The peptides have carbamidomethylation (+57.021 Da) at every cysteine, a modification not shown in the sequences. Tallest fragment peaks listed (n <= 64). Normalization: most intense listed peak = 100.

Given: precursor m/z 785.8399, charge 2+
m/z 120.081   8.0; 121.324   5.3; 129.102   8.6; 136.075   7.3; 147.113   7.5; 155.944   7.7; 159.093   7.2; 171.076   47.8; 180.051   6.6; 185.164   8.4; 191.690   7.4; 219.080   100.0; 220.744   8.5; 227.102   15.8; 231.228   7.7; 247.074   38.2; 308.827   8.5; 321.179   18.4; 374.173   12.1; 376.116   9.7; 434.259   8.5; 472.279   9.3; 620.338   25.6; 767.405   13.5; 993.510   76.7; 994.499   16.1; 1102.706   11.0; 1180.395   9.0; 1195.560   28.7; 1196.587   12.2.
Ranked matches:
1. DMESDPEFWLSSK: high
Chemical formula: C69H99N15O25S
Calculated monoisotopic mass: 1569.6657 Da
Cleavages seen: 8 of 12
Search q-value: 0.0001
Organism: Trichoplusia ni
Order not fixed by the main ion series: D1-M2, S4-D5, P6-E7
Assignments: 120.081 imm. F, 129.102 y1-18, 147.113 y1, 159.093 imm. W, 219.080 a2, 227.102 internal PE, 247.074 b2, 321.179 y3, 374.173 internal PEF, 376.116 b3, 434.259 y4, 620.338 y5, 767.405 y6, 993.510 y8, 1195.560 y10

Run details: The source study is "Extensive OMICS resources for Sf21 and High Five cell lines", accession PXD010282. Species listed for the study: Spodoptera frugiperda and Trichoplusia ni. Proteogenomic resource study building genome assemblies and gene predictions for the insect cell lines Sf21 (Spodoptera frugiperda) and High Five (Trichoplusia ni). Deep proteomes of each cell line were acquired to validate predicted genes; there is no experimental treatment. Proteolysis was carried out with trypsin. These are deconvoluted peaks, so an ion of higher charge, the precursor included, can appear at its 1+ m/z.